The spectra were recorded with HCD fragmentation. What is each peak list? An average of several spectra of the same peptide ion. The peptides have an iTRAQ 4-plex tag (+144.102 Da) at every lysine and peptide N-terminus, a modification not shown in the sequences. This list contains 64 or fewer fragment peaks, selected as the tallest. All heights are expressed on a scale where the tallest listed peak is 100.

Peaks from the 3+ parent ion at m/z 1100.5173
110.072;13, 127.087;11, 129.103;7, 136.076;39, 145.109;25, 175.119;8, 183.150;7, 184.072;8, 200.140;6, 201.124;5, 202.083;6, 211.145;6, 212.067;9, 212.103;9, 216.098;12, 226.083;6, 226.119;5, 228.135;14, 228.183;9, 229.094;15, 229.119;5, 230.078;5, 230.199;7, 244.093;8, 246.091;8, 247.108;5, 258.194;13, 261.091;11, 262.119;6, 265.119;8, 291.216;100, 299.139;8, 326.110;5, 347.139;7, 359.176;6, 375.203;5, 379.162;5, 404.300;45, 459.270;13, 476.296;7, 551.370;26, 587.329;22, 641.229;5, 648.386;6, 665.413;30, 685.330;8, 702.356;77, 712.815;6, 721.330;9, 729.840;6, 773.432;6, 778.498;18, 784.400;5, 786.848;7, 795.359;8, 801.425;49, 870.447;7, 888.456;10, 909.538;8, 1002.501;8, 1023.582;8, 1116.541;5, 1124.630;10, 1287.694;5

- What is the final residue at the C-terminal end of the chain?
  K, that is, lysine.

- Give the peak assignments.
  291.216 y1 +K
404.300 y2 +L
551.370 y3 +F
665.413 y4 +N
778.498 y5 +L
909.538 y6 +M
1023.582 y7 +N
1124.630 y8 +T
1287.694 y9 +Y
258.194 b1 +I
459.270 b3 +SN
587.329 b4 +Q
702.356 b5 +D
801.425 b6 +V
888.456 b7 +S
1002.501 b8 +N
1116.541 b9 +N
648.386 y4-NH3
685.330 b5-NH3
784.400 b6-NH3
870.447 b7-H2O
230.199 a1
773.432 a6
184.072 int. SN-H2O
200.140 int. LN-CO
202.083 int. SN
216.098 int. TN
228.135 int. LN
229.094 int. NN
244.093 int. QD
246.091 int. NM
247.108 int. YT-H2O
261.091 int. ME
262.119 int. NF
265.119 int. YT
347.139 int. TNM
359.176 int. NML
375.203 int. LNF
379.162 int. YTN
136.076 Y immonium
145.109 cleaved tag

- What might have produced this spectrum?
  ISNQDVSNNNNNMMEYYTNMLNFLK
Match probability: 0.99

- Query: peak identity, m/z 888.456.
  m/z 888.456 represents b7, namely the first 7 residues (ISNQDVS), charge 1+.

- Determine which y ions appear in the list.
  y1, y2, y3, y4, y5, y6, y7, y8 and y9.